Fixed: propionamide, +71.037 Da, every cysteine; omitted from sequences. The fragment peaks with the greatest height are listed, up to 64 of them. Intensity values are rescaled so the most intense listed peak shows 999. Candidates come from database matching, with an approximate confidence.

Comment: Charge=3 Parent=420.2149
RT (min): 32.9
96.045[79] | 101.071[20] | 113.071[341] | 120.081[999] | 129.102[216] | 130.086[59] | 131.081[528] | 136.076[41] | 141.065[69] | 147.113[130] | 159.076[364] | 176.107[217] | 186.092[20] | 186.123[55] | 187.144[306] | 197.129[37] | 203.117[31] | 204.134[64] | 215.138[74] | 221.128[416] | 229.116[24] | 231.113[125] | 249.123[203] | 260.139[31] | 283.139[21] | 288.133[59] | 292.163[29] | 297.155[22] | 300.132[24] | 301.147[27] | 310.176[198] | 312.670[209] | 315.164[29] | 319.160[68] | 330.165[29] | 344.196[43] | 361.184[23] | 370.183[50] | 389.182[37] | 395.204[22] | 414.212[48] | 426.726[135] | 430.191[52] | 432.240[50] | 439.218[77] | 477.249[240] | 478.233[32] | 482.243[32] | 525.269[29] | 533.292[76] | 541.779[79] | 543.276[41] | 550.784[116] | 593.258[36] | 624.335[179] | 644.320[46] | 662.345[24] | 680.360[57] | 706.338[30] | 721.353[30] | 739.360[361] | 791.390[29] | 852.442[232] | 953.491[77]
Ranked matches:
1. GTFTLDGKEYK - firm, 99%
Modified residues: none
Chemical formula: C57H87N13O19
Calculated mass: 1257.6241 Da
Mass error: -1.0 ppm
Share of listed intensity explained: 80%
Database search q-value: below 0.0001
From protein: Galactose mutarotase (GALM, Q5EA79)
Protein's organism: Bos taurus
Observed mass: 1257.623 Da
Residues whose order the peaks leave open: G1-T2, G7-K8
Matched peaks: [(120.081, "Imm-F"), (131.081, "a2"), (221.128, "int(TF-CO)"), (159.076, "b2"), (739.360, "y6"), (187.144, "int(TL-CO)"), (477.249, "y8++"), (852.442, "y7"), (129.102, "y1-H2O"), (312.670, "y5++"), (249.123, "int(TF)"), (310.176, "y2"), (624.335, "y5"), (426.726, "y7++"), (147.113, "y1"), (231.113, "int(TF-H2O)"), (550.784, "y9++"), (541.779, "y9-H2O++"), (953.491, "y8"), (439.218, "y3"), (215.138, "int(TL)"), (141.065, "b2-H2O"), (130.086, "y1-NH3"), (288.133, "b3-H2O"), (186.123, "int(GK)"), (430.191, "int(DGKE)"), (370.183, "y6++"), (414.212, "p-H2O+++"), (136.076, "Imm-Y"), (389.182, "b4-H2O"), (197.129, "int(TL-H2O)"), (721.353, "y6-H2O"), (315.164, "int(GKE)"), (292.163, "y2-H2O"), (330.165, "int(TLD)"), (301.147, "int(DGK)"), (229.116, "int(LD)"), (297.155, "int(GKE-H2O)")]

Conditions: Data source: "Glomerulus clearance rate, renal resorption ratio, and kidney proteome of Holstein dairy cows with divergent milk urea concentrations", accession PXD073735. Biological source: Bos taurus. Sample conditions: strain: German Holstein; material: kidney cortex and medulla; medium: total mixed ration, 15% crude protein. Enzyme used for proteolysis: trypsin. Instrument used: Q Exactive HF.